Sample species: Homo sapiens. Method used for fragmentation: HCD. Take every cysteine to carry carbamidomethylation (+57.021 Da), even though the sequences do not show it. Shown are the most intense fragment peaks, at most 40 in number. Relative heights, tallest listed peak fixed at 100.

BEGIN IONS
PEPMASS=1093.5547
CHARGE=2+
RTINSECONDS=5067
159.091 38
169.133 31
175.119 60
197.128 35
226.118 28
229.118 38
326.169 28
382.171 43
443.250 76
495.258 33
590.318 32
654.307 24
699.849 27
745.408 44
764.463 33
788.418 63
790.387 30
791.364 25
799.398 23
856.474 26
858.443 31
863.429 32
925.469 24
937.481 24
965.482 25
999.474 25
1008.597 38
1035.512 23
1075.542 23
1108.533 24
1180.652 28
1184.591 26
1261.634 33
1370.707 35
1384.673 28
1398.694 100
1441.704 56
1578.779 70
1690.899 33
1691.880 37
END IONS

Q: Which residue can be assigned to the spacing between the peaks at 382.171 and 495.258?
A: A difference of 113.087 is observed; it matches leucine or isoleucine (L/I), residue mass 113.084.

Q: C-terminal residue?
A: Valine, written V.

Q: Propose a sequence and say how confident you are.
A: YAFLLHGYQPAHPTFPVEV - secure, 99%

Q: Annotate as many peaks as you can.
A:
1398.694  b12+
443.250  y4+
1578.779  y14+
788.418  y7+
1441.704  y13+
745.408  b6+
382.171  b3+
229.118  y2-H2O+
1691.880  y15+
1370.707  a12+
197.128  PV internal
1261.634  b11+
495.258  b4+
590.318  y5+
863.429  b15-H2O++
169.133  PV-CO internal
790.387  b14-NH3++
226.118  QP internal
1384.673  y12+
326.169  PVE internal
699.849  b12++
965.482  b8+
925.469  y8+
1075.542  b9-H2O+

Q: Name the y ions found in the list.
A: y4, y5, y7, y8, y12, y13, y14 and y15.

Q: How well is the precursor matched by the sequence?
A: The m/z calculates to 1093.5571, so the error is -2.2 ppm.

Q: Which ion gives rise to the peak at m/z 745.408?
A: m/z 745.408 represents b6+, namely the first 6 residues (YAFLLH), charge 1+.